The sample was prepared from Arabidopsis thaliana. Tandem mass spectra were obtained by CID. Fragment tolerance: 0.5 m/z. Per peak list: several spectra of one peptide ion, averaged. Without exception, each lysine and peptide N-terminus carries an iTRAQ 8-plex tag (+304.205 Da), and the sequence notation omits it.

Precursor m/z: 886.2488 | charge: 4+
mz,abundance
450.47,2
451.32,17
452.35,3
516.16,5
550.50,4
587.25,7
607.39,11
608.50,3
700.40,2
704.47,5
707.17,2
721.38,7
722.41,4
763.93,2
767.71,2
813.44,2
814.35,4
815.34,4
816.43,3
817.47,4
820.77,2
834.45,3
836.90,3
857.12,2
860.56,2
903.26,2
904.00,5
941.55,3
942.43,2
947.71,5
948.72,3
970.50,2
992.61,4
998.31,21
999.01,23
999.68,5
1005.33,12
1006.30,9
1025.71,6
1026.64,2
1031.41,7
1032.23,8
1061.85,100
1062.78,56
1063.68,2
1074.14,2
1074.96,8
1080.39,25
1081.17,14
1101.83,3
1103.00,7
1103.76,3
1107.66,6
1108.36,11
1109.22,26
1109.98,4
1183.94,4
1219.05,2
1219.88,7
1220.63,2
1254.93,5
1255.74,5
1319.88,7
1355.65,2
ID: GIMLGADQPVILHMLDIPFAAEALNGVK - 99%
Elemental formula: C147[13C]14H265N39[15N]2O43S2 | Calculated monoisotopic mass: 3540.9662 Da | Taxon: Arabidopsis thaliana | Order not shown by the fragments: G1-D16, P18-A23
Identified fragments:
- 451.32: y1
- 452.35: y1 13C
- 550.50: y2
- 607.39: y3
- 608.50: y3 13C
- 721.38: y4
- 722.41: y4 13C
- 834.45: y5
- 1005.33: b16++
- 1061.85: b17++